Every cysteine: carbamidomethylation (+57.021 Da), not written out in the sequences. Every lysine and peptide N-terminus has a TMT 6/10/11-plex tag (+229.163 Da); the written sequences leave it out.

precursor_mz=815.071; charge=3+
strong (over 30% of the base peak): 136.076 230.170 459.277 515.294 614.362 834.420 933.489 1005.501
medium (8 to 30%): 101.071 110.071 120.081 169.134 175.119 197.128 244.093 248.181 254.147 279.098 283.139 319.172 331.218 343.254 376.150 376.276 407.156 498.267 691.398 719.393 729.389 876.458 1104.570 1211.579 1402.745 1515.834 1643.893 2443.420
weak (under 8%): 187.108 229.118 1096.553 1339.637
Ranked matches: {"TQPYDVYDQVEFDVPVGSR": "very strong"}
Modifications: only the fixed ones
Theoretical neutral mass: 2442.1906 Da
Share of listed intensity explained: 84%
Cleavages seen: 15 of 18
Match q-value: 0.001
Species: Homo sapiens
Order not fixed by the main ion series: P3-Y4, P15-V16, G17-S18
Matched peaks:
mz,ion
101.071,Q immonium
120.081,F immonium
136.076,Y immonium
169.134,internal VP-CO
175.119,y1
197.128,internal VP
229.118,internal VE
230.170,whole tag
244.093,internal DQ
279.098,internal YD
319.172,y3
331.218,b1
376.150,internal PYD
407.156,internal YDQ
459.277,b2
498.267,y5-NH3
515.294,y5
614.362,y6
691.398,a4
719.393,b4
729.389,y7
834.420,b5
876.458,y8
933.489,b6
1005.501,y9
1096.553,b7
1104.570,y10
1211.579,b8
1339.637,b9

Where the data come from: Organism: Homo sapiens. Conditions of this sample: material: esophageal biopsy; multiplexed: Barrett's esophagus, paired adjacent normal and non-Barrett's control biopsies. Proteins were proteolysed with trypsin. The data come from Q Exactive HF-X. Peaks come from MaxQuant's processed lists, in which most multiply charged fragments are given as 1+.